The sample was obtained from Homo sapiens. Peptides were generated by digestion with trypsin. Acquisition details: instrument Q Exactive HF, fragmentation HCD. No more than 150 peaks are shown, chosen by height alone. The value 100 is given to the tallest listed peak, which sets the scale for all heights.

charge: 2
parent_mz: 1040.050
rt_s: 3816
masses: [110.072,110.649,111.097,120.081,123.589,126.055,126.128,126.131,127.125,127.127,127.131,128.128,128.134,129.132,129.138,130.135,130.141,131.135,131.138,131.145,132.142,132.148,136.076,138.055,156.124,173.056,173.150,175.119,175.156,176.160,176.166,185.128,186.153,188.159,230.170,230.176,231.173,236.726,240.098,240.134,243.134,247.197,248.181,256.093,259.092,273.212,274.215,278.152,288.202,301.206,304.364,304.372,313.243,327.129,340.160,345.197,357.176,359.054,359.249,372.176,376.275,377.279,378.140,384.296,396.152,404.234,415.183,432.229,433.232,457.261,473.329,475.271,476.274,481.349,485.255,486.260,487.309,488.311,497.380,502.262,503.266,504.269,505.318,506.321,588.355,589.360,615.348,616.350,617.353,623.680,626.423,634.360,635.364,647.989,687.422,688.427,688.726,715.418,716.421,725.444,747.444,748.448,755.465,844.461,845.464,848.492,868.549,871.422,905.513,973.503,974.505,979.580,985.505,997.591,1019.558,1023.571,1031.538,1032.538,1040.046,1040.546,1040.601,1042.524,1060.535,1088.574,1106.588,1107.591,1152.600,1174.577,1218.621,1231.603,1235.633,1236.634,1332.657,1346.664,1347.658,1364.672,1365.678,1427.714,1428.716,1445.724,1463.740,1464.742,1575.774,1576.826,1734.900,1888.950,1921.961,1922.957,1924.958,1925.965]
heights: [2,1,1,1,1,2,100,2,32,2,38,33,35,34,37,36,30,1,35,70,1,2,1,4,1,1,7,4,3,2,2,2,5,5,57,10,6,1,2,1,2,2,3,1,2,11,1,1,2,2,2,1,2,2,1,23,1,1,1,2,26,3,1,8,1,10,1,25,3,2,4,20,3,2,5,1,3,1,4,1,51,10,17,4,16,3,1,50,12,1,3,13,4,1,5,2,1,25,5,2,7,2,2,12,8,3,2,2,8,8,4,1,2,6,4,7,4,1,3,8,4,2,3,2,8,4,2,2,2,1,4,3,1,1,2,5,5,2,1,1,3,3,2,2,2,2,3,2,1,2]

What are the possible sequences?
{"[+229.1629]-DSALVEESNGTLEEK[+229.1629]": "almost certain, 99%"}

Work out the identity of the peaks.
- reporter ion, 126.128
- reporter ion, 131.145
- whole tag, 230.170
- b3, 503.266
- b4, 616.350
- reporter ion, 127.131
- reporter ion, 129.138
- reporter ion, 130.135
- reporter ion, 128.134
- reporter ion, 131.138
- reporter ion, 129.132
- reporter ion, 128.128
- reporter ion, 127.125
- reporter ion, 130.141
- y1, 376.275
- b5, 715.418
- b2, 432.229
- b1, 345.197
- a3, 475.271
- y2, 505.318
- a4, 588.355
- y3, 634.360
- b4+i, 617.353
- b6, 844.461
- a2, 404.234
- b3+i, 504.269
- b7, 973.503
- y8, 1106.588
- y6, 905.513
- b6+i, 845.464
- y4, 747.444
- whole tag+i, 231.173
- y10+i, 1365.678
- b5+i, 716.421
- y10, 1364.672
- a5, 687.422
- b3-H2O, 485.255
- b7+i, 974.505
- y2+i, 506.321
- y9, 1235.633
- y8+i, 1107.591
- y3+i, 635.364
- precursor-NH3^2, 1031.538
- y7, 1019.558
- y1+i, 377.279
- y11, 1463.740
- b2+i, 433.232
- precursor^2, 1040.046
- y2-H2O, 487.309
- y11+i, 1464.742
- y9+i, 1236.634
- y5, 848.492
- b8, 1060.535
- a4+i, 589.360
- a3+i, 476.274
- reporter ion+i, 132.148
- int. EE, 259.092
- int. LE, 243.134
- y10-NH3, 1347.658
- int. LEE, 372.176
- y4+i, 748.448
- y14, 1734.900
- b12-H2O, 1427.714
- int. AL, 185.128
- reporter ion, 127.127
- b9, 1174.577
- y12, 1576.826
- a5+i, 688.427
- y8-H2O, 1088.574
- b8-H2O, 1042.524
- reporter ion, 126.131
- b3-H2O+i, 486.260
- y10-H2O, 1346.664
- reporter ion, 131.135
- a8, 1032.538
- b12, 1445.724
- b11, 1332.657
- b10, 1231.603
- b12-H2O+i, 1428.716
- reporter ion+i, 132.142
- y2-H2O+i, 488.311
- y1-NH3, 359.249

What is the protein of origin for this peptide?
tRNA (adenine(58)-N(1))-methyltransferase non-catalytic subunit TRM6 (TRMT6, Q9UJA5), residues 281 to 295.